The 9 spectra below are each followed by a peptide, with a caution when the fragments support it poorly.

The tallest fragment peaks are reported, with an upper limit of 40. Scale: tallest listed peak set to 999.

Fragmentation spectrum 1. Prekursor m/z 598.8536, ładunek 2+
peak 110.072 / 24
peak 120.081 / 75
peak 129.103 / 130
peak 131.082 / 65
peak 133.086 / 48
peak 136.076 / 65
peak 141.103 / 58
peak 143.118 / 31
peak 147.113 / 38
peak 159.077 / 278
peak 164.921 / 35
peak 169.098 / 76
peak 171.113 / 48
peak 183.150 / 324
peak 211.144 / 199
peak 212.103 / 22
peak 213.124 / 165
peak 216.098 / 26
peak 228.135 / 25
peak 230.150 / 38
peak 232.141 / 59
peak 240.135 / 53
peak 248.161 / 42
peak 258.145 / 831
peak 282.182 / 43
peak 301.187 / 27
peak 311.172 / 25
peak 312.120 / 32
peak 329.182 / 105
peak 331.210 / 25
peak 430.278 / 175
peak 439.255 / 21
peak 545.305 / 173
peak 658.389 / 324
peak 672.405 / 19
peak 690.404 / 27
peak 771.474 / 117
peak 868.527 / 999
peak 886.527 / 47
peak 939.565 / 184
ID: no reliable match

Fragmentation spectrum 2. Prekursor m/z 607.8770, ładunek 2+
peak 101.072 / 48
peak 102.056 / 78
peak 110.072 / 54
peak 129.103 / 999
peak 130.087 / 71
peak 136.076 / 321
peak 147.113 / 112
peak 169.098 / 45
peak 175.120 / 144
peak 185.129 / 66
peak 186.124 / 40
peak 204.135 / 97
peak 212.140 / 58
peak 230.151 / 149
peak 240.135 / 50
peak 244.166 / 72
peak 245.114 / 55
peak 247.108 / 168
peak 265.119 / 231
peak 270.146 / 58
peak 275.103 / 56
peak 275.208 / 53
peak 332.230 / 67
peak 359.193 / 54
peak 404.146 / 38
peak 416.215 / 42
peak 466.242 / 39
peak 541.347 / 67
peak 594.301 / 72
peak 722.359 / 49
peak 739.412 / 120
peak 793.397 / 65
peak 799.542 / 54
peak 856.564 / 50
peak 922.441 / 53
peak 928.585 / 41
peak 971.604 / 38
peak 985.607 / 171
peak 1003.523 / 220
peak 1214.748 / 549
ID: TKE[Carbamidomethyl]AVQLLKK
Confidence in the match: 25%
Other possibilities: TKEAVQLLK[Carbamidomethyl]K 15%; something else 60%
Too few site-determining ions to place the modification firmly.
Annotated peaks (best match): 101.07 -> immonium Q | 129.10 -> y1-H2O | 130.09 -> y1-NH3 | 147.11 -> y1 | 212.14 -> b2-H2O | 230.15 -> b2 | 275.21 -> y2 | 416.22 -> b3 | 799.54 -> y7 | 985.61 -> y8 | 1214.75 -> precursor

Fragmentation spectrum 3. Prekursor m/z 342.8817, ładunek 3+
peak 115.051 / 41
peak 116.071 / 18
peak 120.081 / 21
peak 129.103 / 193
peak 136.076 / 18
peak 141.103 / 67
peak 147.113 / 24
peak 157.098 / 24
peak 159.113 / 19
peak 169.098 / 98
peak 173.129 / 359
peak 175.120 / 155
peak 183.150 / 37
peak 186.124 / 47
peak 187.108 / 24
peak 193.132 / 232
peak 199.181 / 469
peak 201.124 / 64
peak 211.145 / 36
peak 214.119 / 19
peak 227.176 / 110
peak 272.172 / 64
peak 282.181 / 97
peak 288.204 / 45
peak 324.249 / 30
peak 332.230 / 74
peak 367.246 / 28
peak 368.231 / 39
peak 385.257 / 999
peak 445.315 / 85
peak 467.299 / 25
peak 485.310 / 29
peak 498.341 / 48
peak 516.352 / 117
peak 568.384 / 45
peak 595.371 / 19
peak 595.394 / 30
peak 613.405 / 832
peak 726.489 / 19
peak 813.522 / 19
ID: GGVSLPALK[Carbamidomethyl]K
Confidence in the match: 85%
Other possibilities: something else 15%
Chemical formula: C46H83N13O13
Theoretical neutral mass: 1025.6233 Da
Mass error: -0.1 ppm
Cleavages seen: 9 of 9
Annotated peaks: 115.05 -> b2 | 129.10 -> y1-H2O | 147.11 -> y1 | 186.12 -> a3 | 214.12 -> b3 | 282.18 -> internal LPA | 332.23 -> y2 | 445.32 -> y3 | 467.30 -> internal PALK[Carbamidomethyl] | 485.31 -> y9++ | 498.34 -> y4-H2O | 516.35 -> y4 | 613.41 -> y5 | 726.49 -> y6 | 813.52 -> y7

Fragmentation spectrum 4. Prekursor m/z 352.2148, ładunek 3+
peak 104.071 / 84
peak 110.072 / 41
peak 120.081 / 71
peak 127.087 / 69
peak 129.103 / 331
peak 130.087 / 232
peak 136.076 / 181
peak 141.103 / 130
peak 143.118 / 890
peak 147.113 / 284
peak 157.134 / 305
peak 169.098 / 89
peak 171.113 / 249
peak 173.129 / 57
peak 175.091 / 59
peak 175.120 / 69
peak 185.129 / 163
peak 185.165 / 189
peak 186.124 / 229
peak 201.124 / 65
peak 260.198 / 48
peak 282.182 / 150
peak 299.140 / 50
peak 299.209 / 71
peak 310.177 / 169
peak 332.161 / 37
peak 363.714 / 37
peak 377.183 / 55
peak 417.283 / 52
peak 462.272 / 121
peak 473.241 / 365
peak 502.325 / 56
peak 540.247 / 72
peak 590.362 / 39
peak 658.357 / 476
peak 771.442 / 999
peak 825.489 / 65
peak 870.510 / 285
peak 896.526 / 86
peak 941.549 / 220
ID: LAVLK[Carbamidomethyl]YYK
Confidence in the match: 90%
Chemical formula: C52H83N11O12
Theoretical neutral mass: 1053.6223 Da
Mass error: +0.3 ppm
Cleavages seen: 7 of 7
Organism: Mus musculus
Annotated peaks: 129.10 -> y1-H2O | 130.09 -> y1-NH3 | 136.08 -> immonium Y | 143.12 -> internal AV-CO | 147.11 -> y1 | 157.13 -> a2 | 171.11 -> internal AV | 185.13 -> b2 | 299.21 -> internal LK[Carbamidomethyl] | 310.18 -> y2 | 462.27 -> internal LK[Carbamidomethyl]Y | 473.24 -> y3 | 658.36 -> y4 | 771.44 -> y5 | 870.51 -> y6 | 941.55 -> y7

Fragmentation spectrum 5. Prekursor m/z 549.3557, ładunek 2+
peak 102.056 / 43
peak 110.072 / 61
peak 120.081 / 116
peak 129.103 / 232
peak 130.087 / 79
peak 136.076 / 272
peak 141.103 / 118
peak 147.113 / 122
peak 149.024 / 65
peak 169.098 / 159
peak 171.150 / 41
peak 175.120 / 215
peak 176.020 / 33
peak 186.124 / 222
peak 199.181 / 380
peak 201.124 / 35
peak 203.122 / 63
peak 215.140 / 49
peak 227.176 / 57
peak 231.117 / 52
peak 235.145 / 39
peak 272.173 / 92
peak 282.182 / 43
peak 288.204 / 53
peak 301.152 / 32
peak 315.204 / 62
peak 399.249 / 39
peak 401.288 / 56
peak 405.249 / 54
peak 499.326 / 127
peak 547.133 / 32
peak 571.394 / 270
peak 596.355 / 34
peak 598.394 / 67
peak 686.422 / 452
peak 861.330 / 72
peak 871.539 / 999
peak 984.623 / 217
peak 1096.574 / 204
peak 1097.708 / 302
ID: LIK[Carbamidomethyl]DGLIIR
Confidence in the match: 75%
Other possibilities: something else 25%
Annotated peaks: 175.12 -> y1 | 199.18 -> a2 | 227.18 -> b2 | 288.20 -> y2 | 301.15 -> internal K[Carbamidomethyl]D | 401.29 -> y3 | 571.39 -> y5 | 686.42 -> y6 | 871.54 -> y7 | 984.62 -> y8 | 1097.71 -> precursor

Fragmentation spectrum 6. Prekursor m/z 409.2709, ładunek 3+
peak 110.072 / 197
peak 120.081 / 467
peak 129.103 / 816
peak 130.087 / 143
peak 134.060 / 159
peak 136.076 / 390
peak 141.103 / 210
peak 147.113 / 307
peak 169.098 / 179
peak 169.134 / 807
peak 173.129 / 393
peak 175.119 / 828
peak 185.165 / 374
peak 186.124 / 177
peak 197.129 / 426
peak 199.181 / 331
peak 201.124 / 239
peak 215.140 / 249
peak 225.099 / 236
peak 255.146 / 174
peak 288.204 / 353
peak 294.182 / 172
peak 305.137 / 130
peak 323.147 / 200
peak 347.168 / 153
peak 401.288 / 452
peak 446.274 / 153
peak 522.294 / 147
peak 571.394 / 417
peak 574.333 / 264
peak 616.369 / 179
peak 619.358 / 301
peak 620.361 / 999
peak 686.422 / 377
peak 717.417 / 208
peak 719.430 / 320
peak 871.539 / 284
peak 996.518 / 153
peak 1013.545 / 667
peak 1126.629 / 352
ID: KLIK[Carbamidomethyl]DGLIIR
Confidence in the match: 55%
Other possibilities: K[Carbamidomethyl]LIKDGLIIR 15%; something else 30%
Too few site-determining ions to place the modification firmly.
Annotated peaks (best match): 169.13 -> b3-H2O++ | 175.12 -> y1 | 288.20 -> y2 | 401.29 -> y3 | 571.39 -> y5 | 686.42 -> y6 | 871.54 -> y7

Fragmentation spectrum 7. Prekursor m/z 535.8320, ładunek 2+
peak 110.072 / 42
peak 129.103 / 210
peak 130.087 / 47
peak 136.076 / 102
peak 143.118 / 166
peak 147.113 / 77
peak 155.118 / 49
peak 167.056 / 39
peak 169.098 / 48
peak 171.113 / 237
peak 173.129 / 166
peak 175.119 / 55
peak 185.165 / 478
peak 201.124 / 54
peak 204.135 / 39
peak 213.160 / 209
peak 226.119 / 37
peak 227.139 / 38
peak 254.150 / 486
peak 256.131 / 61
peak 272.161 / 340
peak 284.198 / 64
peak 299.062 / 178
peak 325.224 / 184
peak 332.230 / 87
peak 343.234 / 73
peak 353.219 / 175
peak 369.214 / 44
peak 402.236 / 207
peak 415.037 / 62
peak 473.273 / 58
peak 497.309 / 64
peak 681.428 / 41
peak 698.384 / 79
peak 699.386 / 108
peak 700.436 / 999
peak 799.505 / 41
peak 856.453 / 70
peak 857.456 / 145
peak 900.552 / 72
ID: VATVPGTLK[Carbamidomethyl]K
Confidence in the match: 75%
Other possibilities: something else 25%
Annotated peaks: 129.10 -> y1-H2O | 130.09 -> y1-NH3 | 143.12 -> a2 | 147.11 -> y1 | 171.11 -> b2 | 173.13 -> internal TV-CO | 201.12 -> internal TV | 254.15 -> b3-H2O | 256.13 -> internal PGT | 272.16 -> b3 | 332.23 -> y2 | 353.22 -> b4-H2O | 369.21 -> internal ATVP | 700.44 -> y6 | 799.51 -> y7 | 900.55 -> y8

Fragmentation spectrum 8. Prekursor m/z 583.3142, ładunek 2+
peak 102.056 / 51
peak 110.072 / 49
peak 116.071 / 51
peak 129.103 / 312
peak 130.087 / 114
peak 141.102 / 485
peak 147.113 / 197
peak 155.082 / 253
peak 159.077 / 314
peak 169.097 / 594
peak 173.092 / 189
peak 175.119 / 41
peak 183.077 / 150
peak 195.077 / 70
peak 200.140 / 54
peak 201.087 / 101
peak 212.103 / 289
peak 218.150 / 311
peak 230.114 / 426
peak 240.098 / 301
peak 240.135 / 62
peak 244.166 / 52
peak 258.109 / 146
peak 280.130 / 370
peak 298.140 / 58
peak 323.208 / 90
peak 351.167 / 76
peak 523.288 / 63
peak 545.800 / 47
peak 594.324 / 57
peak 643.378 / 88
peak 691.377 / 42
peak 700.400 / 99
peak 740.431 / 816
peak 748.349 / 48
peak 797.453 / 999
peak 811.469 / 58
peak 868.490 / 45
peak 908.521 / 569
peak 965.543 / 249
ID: EAPAPPKAE[Carbamidomethyl]AK
Confidence in the match: 50%
Other possibilities: EAPAPPK[Carbamidomethyl]AEAK 20%; something else 30%
Too few site-determining ions to place the modification firmly.
Annotated peaks (best match): 102.06 -> a1 | 129.10 -> y1-H2O | 130.09 -> y1-NH3 | 147.11 -> y1 | 173.09 -> a2 | 183.08 -> b2-H2O | 200.14 -> y2-H2O | 201.09 -> b2 | 218.15 -> y2 | 240.14 -> internal APA | 280.13 -> b3-H2O | 298.14 -> b3 | 323.21 -> internal PPK | 351.17 -> b4-H2O | 691.38 -> b7 | 700.40 -> y6 | 797.45 -> y7 | 868.49 -> y8 | 965.54 -> y9

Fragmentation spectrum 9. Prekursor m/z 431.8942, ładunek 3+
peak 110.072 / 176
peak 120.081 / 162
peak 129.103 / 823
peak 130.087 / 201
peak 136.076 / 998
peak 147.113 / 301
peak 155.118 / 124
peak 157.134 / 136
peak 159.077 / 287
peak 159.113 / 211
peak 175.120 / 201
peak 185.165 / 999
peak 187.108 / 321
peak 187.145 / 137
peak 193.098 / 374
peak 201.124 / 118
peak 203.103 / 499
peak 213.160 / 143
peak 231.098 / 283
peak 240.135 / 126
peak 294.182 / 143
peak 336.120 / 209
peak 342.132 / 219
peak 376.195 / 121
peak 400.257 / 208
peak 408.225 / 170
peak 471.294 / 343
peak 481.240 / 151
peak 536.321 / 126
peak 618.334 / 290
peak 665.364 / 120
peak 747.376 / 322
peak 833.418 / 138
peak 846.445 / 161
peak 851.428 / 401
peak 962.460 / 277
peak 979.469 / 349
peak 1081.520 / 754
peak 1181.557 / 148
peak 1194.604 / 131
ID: VITEE[Carbamidomethyl]EKNFK
Confidence in the match: 75%
Other possibilities: something else 25%
Annotated peaks: 120.08 -> immonium F | 129.10 -> y1-H2O | 130.09 -> y1-NH3 | 147.11 -> y1 | 185.17 -> a2 | 213.16 -> b2 | 294.18 -> y2 | 408.23 -> y3 | 536.32 -> y4 | 665.36 -> y5 | 833.42 -> y6-H2O | 851.43 -> y6 | 962.46 -> y7-H2O | 1081.52 -> y8 | 1194.60 -> y9

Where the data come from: Source species: Mus musculus. Cleavage enzyme: trypsin. MS instrument: Q Exactive HF. The software merged each recognised isotope cluster into one peak at charge 1.